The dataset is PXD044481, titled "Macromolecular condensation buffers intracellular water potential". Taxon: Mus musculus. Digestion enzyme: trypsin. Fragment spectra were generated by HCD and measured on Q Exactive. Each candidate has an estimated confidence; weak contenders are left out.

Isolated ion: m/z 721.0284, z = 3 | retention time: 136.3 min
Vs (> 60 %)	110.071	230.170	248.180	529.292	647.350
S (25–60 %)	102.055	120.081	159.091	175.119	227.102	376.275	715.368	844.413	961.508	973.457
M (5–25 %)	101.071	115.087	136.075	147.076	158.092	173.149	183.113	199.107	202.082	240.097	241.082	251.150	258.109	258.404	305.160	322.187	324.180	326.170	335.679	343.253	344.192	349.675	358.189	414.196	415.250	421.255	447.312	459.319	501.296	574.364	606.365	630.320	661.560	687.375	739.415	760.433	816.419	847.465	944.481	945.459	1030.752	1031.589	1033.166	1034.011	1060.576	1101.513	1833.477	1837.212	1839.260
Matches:
1. [TMT6plex]-GQNWEEQVNSLPEVFR (probable, 90%)
PTMs: a TMT 6/10/11-plex tag on the N-terminus
Calculated monoisotopic mass: 2160.0803 Da
Precursor error: -7.8 ppm
Intensity explained: 65%
Bonds covered: 13 of 15
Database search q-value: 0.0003
From protein: Protein-L-histidine N-pros-methyltransferase (Mettl9, Q9EPL4)
Species: Mus musculus
Fragment annotation: 175.119 [y1+] | 322.187 [y2+] | 421.255 [y3+] | 647.350 [y5+] | 324.180 [y5++] | 760.433 [y6+] | 847.465 [y7+] | 961.508 [y8+] | 1060.576 [y9+] | 415.250 [b2+] | 529.292 [b3+] | 715.368 [b4+] | 844.413 [b5+] | 973.457 [b6+] | 1101.513 [b7+] | 158.092 [y1-NH3+] | 305.160 [y2-NH3+] | 630.320 [y5-NH3+] | 944.481 [y8-NH3+] | 501.296 [a3+] | 687.375 [a4+] | 816.419 [a5+] | 945.459 [a6+] | 199.107 [internal PE-CO] | 202.082 [internal NS] | 227.102 [internal PE] | 240.097 [internal EQ-H2O] | 258.109 [internal EQ] | 326.170 [internal PEV] | 101.071 [imm. Q] | 102.055 [imm. E] | 120.081 [imm. F] | 159.091 [imm. W] | 230.170 [whole tag]